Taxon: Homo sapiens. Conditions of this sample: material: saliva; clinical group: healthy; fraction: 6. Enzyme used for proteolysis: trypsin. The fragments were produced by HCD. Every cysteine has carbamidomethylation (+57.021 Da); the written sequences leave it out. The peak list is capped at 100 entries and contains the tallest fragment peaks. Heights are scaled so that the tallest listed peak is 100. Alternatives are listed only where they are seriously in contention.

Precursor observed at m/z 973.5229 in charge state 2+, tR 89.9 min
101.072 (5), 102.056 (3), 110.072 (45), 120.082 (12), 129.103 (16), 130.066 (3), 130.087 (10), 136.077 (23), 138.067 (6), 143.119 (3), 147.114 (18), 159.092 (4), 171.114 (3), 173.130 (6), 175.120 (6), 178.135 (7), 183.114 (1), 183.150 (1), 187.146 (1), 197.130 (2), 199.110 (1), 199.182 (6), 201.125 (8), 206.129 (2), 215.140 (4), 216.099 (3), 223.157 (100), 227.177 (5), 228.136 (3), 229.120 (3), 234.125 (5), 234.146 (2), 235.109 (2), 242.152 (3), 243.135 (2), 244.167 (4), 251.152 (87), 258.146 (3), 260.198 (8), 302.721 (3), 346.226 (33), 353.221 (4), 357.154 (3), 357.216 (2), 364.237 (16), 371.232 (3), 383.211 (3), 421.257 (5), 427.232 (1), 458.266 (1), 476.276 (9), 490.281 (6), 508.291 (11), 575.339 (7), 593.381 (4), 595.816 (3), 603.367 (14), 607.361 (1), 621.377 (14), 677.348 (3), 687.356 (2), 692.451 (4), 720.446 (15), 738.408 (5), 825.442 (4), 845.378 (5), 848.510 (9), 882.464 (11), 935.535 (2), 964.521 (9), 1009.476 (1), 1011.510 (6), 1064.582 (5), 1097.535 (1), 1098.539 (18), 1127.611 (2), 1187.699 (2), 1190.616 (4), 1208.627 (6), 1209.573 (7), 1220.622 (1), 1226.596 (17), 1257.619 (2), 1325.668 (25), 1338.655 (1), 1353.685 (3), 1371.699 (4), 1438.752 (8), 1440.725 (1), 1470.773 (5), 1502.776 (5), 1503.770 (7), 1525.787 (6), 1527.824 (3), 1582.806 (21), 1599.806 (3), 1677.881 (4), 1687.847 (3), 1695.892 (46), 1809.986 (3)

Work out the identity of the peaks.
[(147.114, "y1 +K"), (260.198, "y2 +L"), (476.276, "y4 +ES"), (575.339, "y5 +V"), (738.408, "y6 +Y"), (825.442, "y7 +S"), (882.464, "y8 +G"), (1011.510, "y9 +E"), (1098.539, "y10 +S"), (1226.596, "y11 +Q"), (1325.668, "y12 +V"), (1438.752, "y13 +I"), (1525.787, "y14 +S"), (1582.806, "y15 +G"), (1695.892, "y16 +L"), (251.152, "b2 +HI"), (364.237, "b3 +L"), (421.257, "b4 +G"), (508.291, "b5 +S"), (621.377, "b6 +I"), (720.446, "b7 +V"), (848.510, "b8 +Q"), (935.535, "b9 +S"), (1064.582, "b10 +E"), (1208.627, "b12 +GS"), (1371.699, "b13 +Y"), (1470.773, "b14 +V"), (1599.806, "b15 +E"), (129.103, "y1-H2O"), (130.087, "y1-NH3"), (458.266, "y4-H2O"), (1209.573, "y11-NH3"), (1677.881, "y16-H2O"), (346.226, "b3-H2O"), (490.281, "b5-H2O"), (603.367, "b6-H2O"), (1190.616, "b12-H2O"), (595.816, "b12-H2O++"), (1353.685, "b13-H2O"), (677.348, "b13-H2O++"), (223.157, "a2"), (593.381, "a6"), (692.451, "a7"), (964.521, "precursor-H2O++"), (143.119, "internal-LG-CO"), (171.114, "internal-LG"), (173.130, "internal-SI-CO"), (183.114, "internal-SI-H2O"), (199.182, "internal-IL-CO"), (201.125, "internal-SI"), (216.099, "internal-QS"), (227.177, "internal-IL"), (228.136, "internal-VQ"), (229.120, "internal-VE"), (258.146, "internal-LGS"), (357.216, "internal-GSIV"), (371.232, "internal-ILGS"), (101.072, "immonium Q"), (102.056, "immonium E"), (110.072, "immonium H"), (136.077, "immonium Y")]

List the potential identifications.
HILGSIVQSEGSYVESLK
Conf.: almost certain, 99%

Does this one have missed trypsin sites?
None present.

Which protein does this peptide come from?
Rho guanine nucleotide exchange factor 10-like protein (ARHGEF10L, Q9HCE6), residues 319 to 336.

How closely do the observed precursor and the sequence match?
We calculate m/z 973.5151, so the error is +8.0 ppm.

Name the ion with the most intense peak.
The ion a2 accounts for m/z 223.157: the first 2 residues (HI), charge 1+, minus CO.